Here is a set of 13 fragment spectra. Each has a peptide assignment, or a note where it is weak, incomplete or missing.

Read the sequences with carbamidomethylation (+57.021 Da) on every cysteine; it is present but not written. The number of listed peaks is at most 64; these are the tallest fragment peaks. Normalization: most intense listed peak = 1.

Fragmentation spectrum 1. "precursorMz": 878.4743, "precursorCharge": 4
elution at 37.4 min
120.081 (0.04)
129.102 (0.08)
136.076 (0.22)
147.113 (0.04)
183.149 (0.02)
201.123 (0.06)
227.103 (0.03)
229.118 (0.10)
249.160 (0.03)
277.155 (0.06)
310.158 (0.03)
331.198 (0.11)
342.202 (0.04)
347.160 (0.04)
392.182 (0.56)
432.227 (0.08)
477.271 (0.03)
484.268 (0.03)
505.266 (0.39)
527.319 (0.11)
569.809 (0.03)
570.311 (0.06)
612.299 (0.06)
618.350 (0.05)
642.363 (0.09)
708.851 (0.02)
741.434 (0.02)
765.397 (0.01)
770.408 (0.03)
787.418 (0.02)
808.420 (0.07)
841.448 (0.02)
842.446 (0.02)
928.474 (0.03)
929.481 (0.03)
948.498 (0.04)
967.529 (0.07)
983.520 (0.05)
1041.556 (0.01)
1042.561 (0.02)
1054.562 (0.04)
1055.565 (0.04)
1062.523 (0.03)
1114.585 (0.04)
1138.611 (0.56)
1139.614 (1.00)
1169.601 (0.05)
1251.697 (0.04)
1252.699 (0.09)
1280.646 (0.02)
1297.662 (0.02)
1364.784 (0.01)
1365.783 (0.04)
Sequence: LKTGQFCLPVSLEKPPQAYSVLSPEVPLPGMK (tentative)
Fragment annotation:
120.081 → imm(F)
129.102 → y1-H2O
136.076 → imm(Y)
147.113 → y1
432.227 → y4
484.268 → y9++
642.363 → y6
741.434 → y7
841.448 → b15-NH3++
948.498 → b8
967.529 → y9
1054.562 → y10
1055.565 → y10 isotope
1114.585 → b20-NH3++

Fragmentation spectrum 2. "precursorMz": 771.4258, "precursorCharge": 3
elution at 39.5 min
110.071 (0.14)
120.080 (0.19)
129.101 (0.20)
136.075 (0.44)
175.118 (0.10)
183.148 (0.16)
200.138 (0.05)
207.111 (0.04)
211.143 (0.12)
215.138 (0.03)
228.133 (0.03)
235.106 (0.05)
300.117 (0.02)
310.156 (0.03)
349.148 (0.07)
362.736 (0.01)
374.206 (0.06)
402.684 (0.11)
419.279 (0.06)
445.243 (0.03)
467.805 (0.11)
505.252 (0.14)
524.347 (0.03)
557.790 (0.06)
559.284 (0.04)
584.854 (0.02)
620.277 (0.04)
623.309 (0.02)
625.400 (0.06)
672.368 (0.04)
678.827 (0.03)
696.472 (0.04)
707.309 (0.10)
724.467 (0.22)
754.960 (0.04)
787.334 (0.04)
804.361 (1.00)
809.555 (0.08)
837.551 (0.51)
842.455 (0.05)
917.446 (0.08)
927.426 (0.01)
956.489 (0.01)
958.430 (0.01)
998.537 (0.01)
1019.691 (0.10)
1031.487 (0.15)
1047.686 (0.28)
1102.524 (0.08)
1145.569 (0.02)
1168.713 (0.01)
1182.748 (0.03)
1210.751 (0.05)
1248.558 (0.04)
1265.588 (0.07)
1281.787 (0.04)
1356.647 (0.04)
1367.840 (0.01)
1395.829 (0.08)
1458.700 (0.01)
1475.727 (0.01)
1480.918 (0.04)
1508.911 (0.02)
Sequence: IRELLVLPIYANLPSDMQAR (confident)
Intensity explained: 85%
Fragment annotation:
136.075 → imm(Y)
175.118 → y1
183.148 → int. LP-CO
200.138 → int. NL-CO
207.111 → int. YA-CO
211.143 → int. LP
228.133 → int. NL
235.106 → int. YA
300.117 → int. PSD
349.148 → int. YAN
362.736 → b6++
374.206 → int. PIY
402.684 → y7++
419.279 → b7++
445.243 → int. PIYA
467.805 → b8++
505.252 → y4
524.347 → b9++
559.284 → int. PIYAN
620.277 → y5
625.400 → b5
672.368 → int. PIYANL
696.472 → a6
707.309 → y6
724.467 → b6
754.960 → b13++
787.334 → y7-NH3
804.361 → y7
809.555 → a7
837.551 → b7
917.446 → y8
1019.691 → a9
1031.487 → y9
1047.686 → b9
1102.524 → y10
1182.748 → a10
1210.751 → b10
1248.558 → y11-NH3
1265.588 → y11
1281.787 → b11
1367.840 → a12
1395.829 → b12
1458.700 → y13-NH3
1475.727 → y13
1480.918 → a13
1508.911 → b13

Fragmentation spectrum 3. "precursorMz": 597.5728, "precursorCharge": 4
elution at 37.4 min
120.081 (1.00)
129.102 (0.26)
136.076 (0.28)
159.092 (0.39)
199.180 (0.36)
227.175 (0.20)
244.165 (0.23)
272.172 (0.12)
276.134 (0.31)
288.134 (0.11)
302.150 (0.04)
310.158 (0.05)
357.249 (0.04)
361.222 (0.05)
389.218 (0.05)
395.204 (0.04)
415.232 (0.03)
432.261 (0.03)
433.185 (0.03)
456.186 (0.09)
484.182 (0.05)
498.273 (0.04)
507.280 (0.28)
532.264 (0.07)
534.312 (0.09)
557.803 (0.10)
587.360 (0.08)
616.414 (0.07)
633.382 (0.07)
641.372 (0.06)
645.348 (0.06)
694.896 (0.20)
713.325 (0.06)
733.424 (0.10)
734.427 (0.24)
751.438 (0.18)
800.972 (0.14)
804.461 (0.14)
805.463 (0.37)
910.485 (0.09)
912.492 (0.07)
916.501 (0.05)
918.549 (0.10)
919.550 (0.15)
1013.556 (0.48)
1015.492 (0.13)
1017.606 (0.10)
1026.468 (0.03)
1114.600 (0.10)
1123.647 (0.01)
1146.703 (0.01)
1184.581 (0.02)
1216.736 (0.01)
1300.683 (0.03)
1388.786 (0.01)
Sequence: EEGWWVVIGDAKSNSLISIKR (fairly confident)
Intensity explained: 17%
Fragment annotation:
159.092 → imm(W)
484.182 → b4-H2O
534.312 → y15+++
616.414 → y5
694.896 → y13++
751.438 → y14++
800.972 → y15++
1017.606 → y9
1216.736 → y11
1388.786 → y13

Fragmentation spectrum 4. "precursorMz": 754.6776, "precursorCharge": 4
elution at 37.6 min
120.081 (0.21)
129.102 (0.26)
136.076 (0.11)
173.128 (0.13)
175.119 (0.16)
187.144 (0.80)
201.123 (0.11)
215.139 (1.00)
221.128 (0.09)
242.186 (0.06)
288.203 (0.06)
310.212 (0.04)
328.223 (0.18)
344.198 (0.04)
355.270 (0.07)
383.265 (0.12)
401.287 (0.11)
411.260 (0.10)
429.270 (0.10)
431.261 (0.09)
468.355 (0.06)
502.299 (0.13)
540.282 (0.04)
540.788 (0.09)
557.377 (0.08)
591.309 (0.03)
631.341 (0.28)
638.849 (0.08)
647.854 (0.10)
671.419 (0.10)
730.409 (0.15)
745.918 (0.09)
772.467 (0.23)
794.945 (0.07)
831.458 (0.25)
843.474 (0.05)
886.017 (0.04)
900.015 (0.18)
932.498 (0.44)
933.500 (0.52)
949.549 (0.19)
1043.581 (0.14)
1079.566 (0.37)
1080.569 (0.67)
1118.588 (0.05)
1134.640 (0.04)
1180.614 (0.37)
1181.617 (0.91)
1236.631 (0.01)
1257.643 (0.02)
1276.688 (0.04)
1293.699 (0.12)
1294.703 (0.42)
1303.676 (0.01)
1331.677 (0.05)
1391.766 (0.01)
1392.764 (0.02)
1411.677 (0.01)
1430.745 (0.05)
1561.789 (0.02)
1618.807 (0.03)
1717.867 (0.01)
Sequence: IKILPQYIFNSRDPIVMGVTVEAGQVK (confident)
Intensity explained: 30%
Fragment annotation:
120.081 → imm(F)
129.102 → y1-H2O
136.076 → imm(Y)
242.186 → b2
310.212 → int. PIV
344.198 → int. IVM
355.270 → b3
431.261 → y4
468.355 → b4
502.299 → y5
631.341 → y6
730.409 → y7
794.945 → b13++
831.458 → y8
843.474 → b14++
900.015 → b15++
949.549 → b16++
1043.581 → b18++
1080.569 → y20++
1118.588 → y11
1134.640 → b20-H2O++

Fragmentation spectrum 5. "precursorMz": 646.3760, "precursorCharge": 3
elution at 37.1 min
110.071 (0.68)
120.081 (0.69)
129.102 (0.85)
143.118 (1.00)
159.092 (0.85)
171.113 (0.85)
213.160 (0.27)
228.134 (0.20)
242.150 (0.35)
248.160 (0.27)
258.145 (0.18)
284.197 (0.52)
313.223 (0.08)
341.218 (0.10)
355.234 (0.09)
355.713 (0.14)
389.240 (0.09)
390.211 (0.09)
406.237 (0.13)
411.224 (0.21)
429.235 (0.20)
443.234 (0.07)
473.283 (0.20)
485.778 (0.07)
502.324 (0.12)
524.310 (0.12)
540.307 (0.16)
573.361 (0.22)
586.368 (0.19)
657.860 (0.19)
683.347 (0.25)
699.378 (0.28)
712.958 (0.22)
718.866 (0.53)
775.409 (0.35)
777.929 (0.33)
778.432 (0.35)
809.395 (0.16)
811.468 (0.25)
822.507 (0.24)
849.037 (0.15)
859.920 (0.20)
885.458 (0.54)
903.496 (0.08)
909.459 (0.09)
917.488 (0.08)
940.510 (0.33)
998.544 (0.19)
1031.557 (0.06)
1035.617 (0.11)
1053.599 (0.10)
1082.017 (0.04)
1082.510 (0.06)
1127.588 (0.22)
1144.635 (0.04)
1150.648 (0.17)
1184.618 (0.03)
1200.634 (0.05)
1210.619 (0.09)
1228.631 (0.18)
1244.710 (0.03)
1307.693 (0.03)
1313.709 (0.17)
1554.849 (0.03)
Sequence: AVLVAGLYDNVGKIIYTK (confident)
Intensity explained: 38%
Fragment annotation:
129.102 → y1-H2O
143.118 → a2
171.113 → b2
228.134 → int. VAG
242.150 → int. AGL
248.160 → y2
284.197 → b3
341.218 → int. LVAG
411.224 → y3
524.310 → y4
777.929 → y14++
778.432 → y14++ isotope
822.507 → y7
1035.617 → y9
1150.648 → y10
1313.709 → y11
1554.849 → y14

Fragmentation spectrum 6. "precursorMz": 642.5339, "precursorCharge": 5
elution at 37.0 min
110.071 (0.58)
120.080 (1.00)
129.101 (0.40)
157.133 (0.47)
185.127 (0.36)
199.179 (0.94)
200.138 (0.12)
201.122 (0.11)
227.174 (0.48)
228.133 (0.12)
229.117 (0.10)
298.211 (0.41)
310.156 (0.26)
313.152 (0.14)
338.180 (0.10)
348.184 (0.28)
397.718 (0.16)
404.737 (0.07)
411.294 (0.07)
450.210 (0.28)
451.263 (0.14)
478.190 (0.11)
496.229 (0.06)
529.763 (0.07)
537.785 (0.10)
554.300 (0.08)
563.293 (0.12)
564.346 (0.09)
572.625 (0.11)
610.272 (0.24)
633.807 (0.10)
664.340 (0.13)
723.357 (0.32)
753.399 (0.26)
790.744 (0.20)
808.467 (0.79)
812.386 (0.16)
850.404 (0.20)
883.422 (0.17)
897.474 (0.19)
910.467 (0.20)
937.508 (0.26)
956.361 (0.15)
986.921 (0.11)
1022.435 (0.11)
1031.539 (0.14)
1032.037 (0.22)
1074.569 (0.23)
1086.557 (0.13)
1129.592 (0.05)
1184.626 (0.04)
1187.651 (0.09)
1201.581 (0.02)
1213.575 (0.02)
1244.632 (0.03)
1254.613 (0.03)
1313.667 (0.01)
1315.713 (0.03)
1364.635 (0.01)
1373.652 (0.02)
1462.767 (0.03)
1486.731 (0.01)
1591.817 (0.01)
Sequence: LNMHNLVEPVNKDLEFQLHEPFLLYR (confident)
Intensity explained: 57%
Fragment annotation:
110.071 → imm(H)
120.080 → imm(F)
199.179 → int. LL-CO
200.138 → a2
201.122 → int. VE-CO
227.174 → int. LL
228.133 → b2
229.117 → int. VE
338.180 → y2
404.737 → y6++
451.263 → y3
496.229 → b4
537.785 → y8++
564.346 → y4
610.272 → b5
723.357 → b6
753.399 → y18+++
808.467 → y6
910.467 → y14++
937.508 → y7
1031.539 → y16++
1032.037 → y16++ isotope
1074.569 → y8
1129.592 → y18++
1187.651 → y9
1315.713 → y10
1462.767 → y11
1486.731 → b13-H2O
1591.817 → y12

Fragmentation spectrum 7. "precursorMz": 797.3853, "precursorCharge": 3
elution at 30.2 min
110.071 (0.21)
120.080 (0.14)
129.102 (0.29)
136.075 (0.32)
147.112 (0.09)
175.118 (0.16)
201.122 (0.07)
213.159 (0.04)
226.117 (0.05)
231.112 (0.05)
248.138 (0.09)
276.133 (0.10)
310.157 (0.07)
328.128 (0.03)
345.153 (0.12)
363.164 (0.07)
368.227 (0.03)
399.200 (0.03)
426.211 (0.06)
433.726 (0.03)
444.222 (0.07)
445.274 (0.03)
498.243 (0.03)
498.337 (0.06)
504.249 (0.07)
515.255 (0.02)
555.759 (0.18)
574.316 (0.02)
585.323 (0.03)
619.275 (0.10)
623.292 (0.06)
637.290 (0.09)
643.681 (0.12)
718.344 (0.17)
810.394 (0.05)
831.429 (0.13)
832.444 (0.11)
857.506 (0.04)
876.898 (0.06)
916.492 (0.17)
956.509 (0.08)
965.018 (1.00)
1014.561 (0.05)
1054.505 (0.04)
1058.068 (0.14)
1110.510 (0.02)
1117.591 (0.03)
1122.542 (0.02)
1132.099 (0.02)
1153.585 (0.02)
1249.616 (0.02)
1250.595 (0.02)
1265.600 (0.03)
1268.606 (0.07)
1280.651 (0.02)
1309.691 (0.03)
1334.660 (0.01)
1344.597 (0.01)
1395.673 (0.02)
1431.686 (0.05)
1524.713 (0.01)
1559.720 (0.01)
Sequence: RGATELTHEDYMEGILEVQAK (fairly confident)
Intensity explained: 28%
Fragment annotation:
110.071 → imm(H)
129.102 → y1-H2O
136.075 → imm(Y)
147.112 → y1
201.122 → y2-NH3
433.726 → b8++
445.274 → y4
498.243 → b9++
515.255 → b5
555.759 → b10++
574.316 → y5
637.290 → b11++
857.506 → y8
1110.510 → b10
1117.591 → y10
1280.651 → y11
1395.673 → y12
1524.713 → y13

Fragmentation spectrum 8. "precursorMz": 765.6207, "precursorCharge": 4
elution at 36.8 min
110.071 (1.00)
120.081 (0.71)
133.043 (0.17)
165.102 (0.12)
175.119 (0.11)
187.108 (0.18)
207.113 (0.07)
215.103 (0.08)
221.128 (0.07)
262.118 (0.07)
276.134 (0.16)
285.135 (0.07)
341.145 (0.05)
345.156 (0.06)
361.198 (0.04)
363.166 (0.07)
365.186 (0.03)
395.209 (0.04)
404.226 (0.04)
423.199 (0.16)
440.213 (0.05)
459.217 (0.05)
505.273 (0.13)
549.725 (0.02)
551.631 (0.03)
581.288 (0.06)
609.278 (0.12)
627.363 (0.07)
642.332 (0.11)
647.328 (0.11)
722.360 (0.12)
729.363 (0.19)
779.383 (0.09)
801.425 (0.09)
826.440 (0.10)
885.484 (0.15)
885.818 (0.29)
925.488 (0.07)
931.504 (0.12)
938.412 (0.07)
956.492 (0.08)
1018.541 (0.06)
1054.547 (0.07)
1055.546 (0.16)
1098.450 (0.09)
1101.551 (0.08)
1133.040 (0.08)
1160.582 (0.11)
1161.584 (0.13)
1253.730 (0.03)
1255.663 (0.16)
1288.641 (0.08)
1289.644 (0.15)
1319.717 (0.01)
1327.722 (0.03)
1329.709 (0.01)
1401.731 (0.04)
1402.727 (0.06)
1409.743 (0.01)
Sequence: GGPEVQQVPAGERPLWFICSGM(ox)GTQWR (fairly confident)
Intensity explained: 24%
Fragment annotation:
120.081 → imm(F)
133.043 → imm(C(cam))
175.119 → y1
341.145 → b4
361.198 → y2
440.213 → b5
549.725 → y9++
647.328 → y5
938.412 → y8
1098.450 → y9
1133.040 → y19++
1288.641 → b13-NH3
1402.727 → b14

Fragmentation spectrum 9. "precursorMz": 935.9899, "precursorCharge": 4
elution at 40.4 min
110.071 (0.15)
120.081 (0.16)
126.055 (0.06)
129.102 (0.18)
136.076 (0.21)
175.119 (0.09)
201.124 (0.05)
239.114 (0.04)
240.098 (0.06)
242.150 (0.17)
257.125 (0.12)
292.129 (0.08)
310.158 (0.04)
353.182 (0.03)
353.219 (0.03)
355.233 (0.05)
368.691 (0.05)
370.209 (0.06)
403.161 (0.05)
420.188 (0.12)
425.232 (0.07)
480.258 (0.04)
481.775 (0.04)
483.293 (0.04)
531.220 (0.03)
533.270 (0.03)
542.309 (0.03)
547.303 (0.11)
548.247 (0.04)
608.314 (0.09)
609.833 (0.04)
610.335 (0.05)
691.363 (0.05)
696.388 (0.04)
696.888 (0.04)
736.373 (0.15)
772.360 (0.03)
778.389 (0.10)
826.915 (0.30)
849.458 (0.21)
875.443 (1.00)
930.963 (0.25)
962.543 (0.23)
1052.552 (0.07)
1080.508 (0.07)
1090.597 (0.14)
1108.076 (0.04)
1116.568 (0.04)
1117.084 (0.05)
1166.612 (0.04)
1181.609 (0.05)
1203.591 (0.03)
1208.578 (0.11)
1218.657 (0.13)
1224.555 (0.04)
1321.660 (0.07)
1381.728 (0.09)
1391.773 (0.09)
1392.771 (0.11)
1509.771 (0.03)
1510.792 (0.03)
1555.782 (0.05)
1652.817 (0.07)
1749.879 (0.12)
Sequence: HTQLQQILQQYQQIIQPPPHIQTMSVDMQLR (confident)
Intensity explained: 79%
Fragment annotation:
110.071 → imm(H)
136.076 → imm(Y)
175.119 → y1
239.114 → b2
242.150 → int. QL
257.125 → int. QQ
292.129 → int. QY
355.233 → int. QIL
368.691 → b6++
370.209 → int. QLQ
420.188 → int. QQY
425.232 → b7++
480.258 → b4
481.775 → b8++
483.293 → int. LQQI
533.270 → int. LQQY
542.309 → int. PPPHI
547.303 → y4
548.247 → int. QQYQ
608.314 → b5
609.833 → b10++
610.335 → b10++ isotope
691.363 → b11++
736.373 → b6
778.389 → y13++
826.915 → y14++
849.458 → b7
875.443 → y15++
930.963 → y16-NH3++
962.543 → b8
1052.552 → y18++
1080.508 → y9
1090.597 → b9
1108.076 → y19-NH3++
1208.578 → y10
1218.657 → b10
1321.660 → y11
1381.728 → b11
1509.771 → b12
1555.782 → y13
1652.817 → y14
1749.879 → y15

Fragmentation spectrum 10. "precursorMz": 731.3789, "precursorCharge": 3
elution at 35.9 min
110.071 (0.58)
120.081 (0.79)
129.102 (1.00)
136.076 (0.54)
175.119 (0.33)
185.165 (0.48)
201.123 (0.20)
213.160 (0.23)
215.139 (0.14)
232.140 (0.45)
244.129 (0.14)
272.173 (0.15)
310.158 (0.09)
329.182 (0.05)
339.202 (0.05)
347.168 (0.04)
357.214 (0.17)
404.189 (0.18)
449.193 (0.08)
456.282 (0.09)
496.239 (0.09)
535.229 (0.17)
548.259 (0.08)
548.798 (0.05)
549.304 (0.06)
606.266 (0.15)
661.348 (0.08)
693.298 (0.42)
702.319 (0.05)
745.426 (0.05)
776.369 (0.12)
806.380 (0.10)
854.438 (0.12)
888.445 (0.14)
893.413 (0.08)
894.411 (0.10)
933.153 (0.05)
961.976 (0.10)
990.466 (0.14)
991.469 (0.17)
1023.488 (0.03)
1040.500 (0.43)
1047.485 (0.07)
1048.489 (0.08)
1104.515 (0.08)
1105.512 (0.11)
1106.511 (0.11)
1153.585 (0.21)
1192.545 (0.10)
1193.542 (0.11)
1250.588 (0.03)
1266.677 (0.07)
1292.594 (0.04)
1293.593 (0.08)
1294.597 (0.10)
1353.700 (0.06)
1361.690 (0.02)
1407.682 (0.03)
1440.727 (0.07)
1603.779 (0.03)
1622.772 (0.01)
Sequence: GVIFATYSSLIGESQSGGKYK (fairly confident)
Intensity explained: 36%
Fragment annotation:
120.081 → imm(F)
129.102 → a2
136.076 → imm(Y)
854.438 → y8
888.445 → y17++
961.976 → y18++
1040.500 → y10
1153.585 → y11
1266.677 → y12
1353.700 → y13
1440.727 → y14
1603.779 → y15

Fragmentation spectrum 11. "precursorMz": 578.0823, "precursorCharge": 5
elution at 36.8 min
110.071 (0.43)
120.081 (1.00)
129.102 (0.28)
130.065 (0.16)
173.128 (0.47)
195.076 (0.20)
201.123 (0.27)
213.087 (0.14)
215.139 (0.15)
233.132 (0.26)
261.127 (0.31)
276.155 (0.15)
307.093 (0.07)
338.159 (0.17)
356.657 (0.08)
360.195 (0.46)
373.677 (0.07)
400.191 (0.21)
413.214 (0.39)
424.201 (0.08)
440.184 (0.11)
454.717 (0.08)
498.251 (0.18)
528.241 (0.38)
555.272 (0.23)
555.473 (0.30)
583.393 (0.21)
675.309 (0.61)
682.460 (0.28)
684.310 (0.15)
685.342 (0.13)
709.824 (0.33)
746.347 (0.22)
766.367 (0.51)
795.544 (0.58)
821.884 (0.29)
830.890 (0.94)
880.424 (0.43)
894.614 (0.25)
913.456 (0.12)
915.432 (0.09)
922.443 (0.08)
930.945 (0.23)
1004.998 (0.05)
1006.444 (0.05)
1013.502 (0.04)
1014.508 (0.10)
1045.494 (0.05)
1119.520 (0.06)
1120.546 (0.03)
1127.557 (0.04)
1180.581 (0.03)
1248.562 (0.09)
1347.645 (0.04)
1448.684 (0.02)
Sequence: NPEGRFPDLTVELNRWDTAFDHEK (fairly confident)
Intensity explained: 64%
Fragment annotation:
110.071 → imm(H)
120.081 → imm(F)
129.102 → y1-H2O
173.128 → int. TV-CO
195.076 → b2-NH3
201.123 → int. TV
213.087 → int. PD
215.139 → int. LT
276.155 → y2
338.159 → y5++
373.677 → y6++
413.214 → y3
424.201 → y7++
528.241 → y4
555.272 → b10-H2O++
675.309 → y5
684.310 → b6-NH3
709.824 → y11++
746.347 → y6
766.367 → y12++
821.884 → y13-H2O++
830.890 → y13++
880.424 → y14++
930.945 → y15++
1127.557 → b10

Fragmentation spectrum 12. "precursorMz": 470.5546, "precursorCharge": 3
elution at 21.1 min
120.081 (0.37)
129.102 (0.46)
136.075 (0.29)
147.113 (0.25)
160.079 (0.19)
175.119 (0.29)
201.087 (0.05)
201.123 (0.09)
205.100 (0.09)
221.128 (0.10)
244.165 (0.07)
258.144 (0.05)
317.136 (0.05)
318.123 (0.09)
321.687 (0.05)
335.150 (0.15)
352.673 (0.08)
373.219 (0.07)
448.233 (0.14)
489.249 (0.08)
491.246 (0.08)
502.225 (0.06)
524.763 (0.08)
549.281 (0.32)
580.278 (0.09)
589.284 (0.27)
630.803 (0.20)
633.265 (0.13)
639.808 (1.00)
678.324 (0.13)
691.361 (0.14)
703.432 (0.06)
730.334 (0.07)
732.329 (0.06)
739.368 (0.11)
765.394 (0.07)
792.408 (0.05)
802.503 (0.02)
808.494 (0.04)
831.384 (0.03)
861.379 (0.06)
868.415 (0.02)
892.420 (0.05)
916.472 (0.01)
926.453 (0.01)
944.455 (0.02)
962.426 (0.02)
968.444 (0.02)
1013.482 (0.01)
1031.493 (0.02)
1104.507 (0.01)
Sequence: MTERDVETICR (confident)
Intensity explained: 53%
Fragment annotation:
175.119 → y1
205.100 → a2
317.136 → b5++
318.123 → y2-NH3
335.150 → y2
448.233 → y3
502.225 → int. TERD
524.763 → y8++
549.281 → y4
580.278 → y9-H2O++
589.284 → y9++
630.803 → y10-H2O++
633.265 → b5
639.808 → y10++
678.324 → y5
732.329 → b6
861.379 → b7
892.420 → y7
962.426 → b8
1031.493 → y8-NH3

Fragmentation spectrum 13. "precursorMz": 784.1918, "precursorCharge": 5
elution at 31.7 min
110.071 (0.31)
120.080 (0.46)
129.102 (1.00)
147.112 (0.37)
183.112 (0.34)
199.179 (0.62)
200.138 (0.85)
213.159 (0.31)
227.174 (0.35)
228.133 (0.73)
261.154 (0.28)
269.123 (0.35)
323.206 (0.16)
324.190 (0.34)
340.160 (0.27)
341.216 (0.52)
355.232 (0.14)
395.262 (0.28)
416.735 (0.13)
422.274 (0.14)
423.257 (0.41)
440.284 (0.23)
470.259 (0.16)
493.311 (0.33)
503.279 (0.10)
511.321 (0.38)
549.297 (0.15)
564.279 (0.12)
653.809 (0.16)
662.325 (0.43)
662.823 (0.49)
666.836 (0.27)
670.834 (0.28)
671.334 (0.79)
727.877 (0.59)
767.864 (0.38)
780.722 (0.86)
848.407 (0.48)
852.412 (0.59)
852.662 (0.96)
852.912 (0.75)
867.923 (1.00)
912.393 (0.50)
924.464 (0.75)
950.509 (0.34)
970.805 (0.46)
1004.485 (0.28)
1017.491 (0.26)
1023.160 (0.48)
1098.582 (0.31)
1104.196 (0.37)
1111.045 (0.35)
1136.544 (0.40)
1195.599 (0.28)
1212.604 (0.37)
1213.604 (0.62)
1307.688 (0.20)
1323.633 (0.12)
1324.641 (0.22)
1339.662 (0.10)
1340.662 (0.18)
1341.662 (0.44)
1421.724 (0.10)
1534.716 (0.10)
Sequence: QVLVAPGNAGTACSEKISNTAISISDHTALAQFCKEK (fairly confident)
Intensity explained: 43%
Fragment annotation:
110.071 → imm(H)
120.080 → imm(F)
129.102 → y1-H2O
147.112 → y1
200.138 → a2
228.133 → b2
269.123 → int. PGN
323.206 → b3-H2O
324.190 → b3-NH3
340.160 → int. APGN
341.216 → b3
422.274 → b4-H2O
423.257 → b4-NH3
440.284 → b4
493.311 → b5-H2O
511.321 → b5
564.279 → y4
666.836 → y11++
767.864 → y13++
867.923 → y15++
924.464 → y16++
1023.160 → y28+++
1111.045 → y20++
1195.599 → y10
1339.662 → y24++
1534.716 → y13

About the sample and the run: The sample material stems from Homo sapiens. The digesting enzyme was trypsin. Peptide fragmentation: HCD.